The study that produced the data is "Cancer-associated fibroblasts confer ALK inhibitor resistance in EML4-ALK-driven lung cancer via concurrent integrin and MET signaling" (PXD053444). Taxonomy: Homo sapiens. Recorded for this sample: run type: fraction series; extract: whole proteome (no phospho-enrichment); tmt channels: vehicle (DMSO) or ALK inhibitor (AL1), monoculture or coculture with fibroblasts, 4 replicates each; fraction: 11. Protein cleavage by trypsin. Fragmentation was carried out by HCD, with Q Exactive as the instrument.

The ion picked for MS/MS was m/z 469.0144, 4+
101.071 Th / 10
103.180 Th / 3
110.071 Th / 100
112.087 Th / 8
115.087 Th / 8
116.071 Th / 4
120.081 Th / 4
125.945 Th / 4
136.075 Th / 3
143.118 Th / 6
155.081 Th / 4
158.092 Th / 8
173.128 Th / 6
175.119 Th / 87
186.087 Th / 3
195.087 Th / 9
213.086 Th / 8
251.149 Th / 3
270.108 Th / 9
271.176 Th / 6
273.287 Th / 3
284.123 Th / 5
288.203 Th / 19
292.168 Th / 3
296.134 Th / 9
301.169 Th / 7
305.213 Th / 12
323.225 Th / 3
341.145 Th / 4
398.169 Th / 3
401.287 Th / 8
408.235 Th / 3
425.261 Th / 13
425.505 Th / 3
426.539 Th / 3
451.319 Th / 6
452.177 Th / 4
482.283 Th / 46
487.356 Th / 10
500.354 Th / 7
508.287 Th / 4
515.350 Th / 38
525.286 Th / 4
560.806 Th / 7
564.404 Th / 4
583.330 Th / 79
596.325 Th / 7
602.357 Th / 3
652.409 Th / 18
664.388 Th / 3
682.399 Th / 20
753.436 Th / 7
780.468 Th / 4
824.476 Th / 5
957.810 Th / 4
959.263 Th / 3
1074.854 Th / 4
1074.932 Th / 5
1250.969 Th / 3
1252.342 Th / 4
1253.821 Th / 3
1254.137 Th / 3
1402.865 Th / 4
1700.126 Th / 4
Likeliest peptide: (tmtpro)-PIHQGPDAAVTGHIR
Certainty: almost certain, 99%
Modifications: a TMTpro tag on the N-terminus
Elemental formula: C76[13C]7H134N24[15N]2O23
Calculated monoisotopic mass: 1872.0291 Da
Precursor mass error: -0.3 ppm
Share of listed intensity explained: 81%
Cleavages seen: 11 of 14
Protein match: Coatomer subunit beta (COPB1, P53618)
Measured neutral mass: 1872.028 Da
Order taken from the database: P1-I2, G5-D7
Interpreted peaks:
101.071,immonium Q
110.071,immonium H
112.087,immonium R-17
155.081,int GP
158.092,y1-17
175.119,y1
186.087,int QG
195.087,int GH
213.086,int PD
251.149,int IH
270.108,int GPD
271.176,y2-17
284.123,int PDA
288.203,y2
292.168,y5^2+
296.134,int TGH
305.213,whole tag
341.145,int GPDA
398.169,int QGPD
408.235,y3-17
425.261,y3
482.283,y4
487.356,a2
515.350,b2
525.286,b7^2+
560.806,b8^2+
583.330,y5
596.325,b9^2+
652.409,b3
664.388,y6-18
682.399,y6
753.436,y7
780.468,b4
824.476,y8